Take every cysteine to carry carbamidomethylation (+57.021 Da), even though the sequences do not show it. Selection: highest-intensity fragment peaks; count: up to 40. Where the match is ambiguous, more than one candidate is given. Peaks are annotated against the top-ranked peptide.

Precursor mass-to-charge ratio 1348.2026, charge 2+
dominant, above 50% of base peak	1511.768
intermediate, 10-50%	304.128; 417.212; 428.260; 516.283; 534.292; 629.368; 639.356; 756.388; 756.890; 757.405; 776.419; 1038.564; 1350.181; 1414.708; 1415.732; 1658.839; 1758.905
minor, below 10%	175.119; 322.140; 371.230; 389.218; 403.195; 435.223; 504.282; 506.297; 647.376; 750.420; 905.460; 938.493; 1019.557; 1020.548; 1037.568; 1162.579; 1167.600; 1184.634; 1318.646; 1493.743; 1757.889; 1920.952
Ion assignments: 175.12: y1 +R; 428.26: y4 +PGV; 639.36: y6 +PN; 776.42: y7 +H; 905.46: y8 +E; 1414.71: y14; 1511.77: y15 +P; 756.39: y15²⁺; 1658.84: y16 +F; 322.14: b3 +YGT; 435.22: b4 +I; 534.29: b5 +V; 647.38: b6 +I; 938.49: b8 +QY; 1037.57: b9 +V; 1184.63: b10 +F; 304.13: b3-H2O; 417.21: b4-H2O; 516.28: b5-H2O; 629.37: b6-H2O; 1019.56: b9-H2O; 1020.55: b9-NH3; 1167.60: b10-NH3; 506.30: a5; 371.23: GTIV internal; 504.28: VIQY internal; 756.89: y15²⁺ M+1; 1038.56: b9 M+1
Assignment: YGTIVIQYVFPPGVQGAEHPNPGVR 99%
Mods: none
Monoisotopic mass: 2694.3918 Da
Precursor mass error: -0.4 ppm
Matched intensity: 80%
Backbone bonds with an ion: 13 of 24
Precursor neutral mass: 2694.391 Da
Order taken from the database: Y1-T3, Q7-Y8, P12-A17, P20-N21, P22-V24

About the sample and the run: Species of origin: Homo sapiens. Digested with trypsin. Which fragmentation method? HCD.